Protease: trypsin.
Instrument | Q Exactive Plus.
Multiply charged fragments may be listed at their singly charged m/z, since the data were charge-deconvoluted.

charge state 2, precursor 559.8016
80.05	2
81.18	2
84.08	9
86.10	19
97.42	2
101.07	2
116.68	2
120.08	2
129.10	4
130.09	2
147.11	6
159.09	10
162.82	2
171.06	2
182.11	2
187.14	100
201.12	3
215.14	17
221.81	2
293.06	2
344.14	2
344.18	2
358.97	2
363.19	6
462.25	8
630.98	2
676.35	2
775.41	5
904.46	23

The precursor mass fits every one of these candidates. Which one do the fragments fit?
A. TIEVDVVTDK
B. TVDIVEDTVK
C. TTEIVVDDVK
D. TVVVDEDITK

Answer: A

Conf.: confident, 99%
Peak assignments: 84.08 is Imm-K-NH3; 86.10 is Imm-L/I; 129.10 is y1-H2O; 130.09 is y1-NH3; 147.11 is y1; 187.14 is a2; 201.12 is VT internal; 215.14 is b2; 344.14 is EVD internal; 344.18 is b3; 363.19 is y3; 462.25 is y4; 676.35 is y6; 775.41 is y7; 904.46 is y8